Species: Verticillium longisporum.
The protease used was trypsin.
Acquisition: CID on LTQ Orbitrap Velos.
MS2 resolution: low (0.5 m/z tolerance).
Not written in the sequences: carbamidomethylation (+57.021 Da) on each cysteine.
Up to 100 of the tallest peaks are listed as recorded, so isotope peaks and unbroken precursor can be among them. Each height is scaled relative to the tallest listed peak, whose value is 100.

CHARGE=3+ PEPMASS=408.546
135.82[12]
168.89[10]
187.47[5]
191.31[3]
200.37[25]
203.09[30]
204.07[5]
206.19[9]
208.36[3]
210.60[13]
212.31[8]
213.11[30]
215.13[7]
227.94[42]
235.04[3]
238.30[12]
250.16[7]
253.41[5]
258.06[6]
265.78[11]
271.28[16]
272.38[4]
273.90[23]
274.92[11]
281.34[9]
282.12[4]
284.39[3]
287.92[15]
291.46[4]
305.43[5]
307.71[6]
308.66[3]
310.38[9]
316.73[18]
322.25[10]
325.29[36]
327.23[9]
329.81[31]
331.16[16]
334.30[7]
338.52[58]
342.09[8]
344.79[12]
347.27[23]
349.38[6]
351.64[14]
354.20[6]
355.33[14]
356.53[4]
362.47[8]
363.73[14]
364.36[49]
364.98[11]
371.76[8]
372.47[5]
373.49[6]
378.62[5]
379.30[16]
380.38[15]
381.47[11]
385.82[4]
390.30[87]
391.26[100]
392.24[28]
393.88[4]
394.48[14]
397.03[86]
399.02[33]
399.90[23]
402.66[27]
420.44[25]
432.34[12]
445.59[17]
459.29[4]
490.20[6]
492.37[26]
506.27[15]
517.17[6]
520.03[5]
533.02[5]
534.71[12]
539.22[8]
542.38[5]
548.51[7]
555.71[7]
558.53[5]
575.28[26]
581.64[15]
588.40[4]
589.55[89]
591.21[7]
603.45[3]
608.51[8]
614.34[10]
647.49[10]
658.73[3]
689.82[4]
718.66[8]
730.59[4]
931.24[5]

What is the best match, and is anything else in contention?
DRFGVTQICK, very high

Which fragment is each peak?
- a3, 391.26
- b6++, 338.52
- y5++, 325.29
- b6-H2O++, 329.81
- b5, 575.28
- y3++ or b3++, 210.60
- b9++, 539.22

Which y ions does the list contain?
y5.

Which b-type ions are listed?
b5, b6 and b9.

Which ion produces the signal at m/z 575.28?
Assignment for m/z 575.28: b5, i.e. the first 5 residues (DRFGV), charge 1+.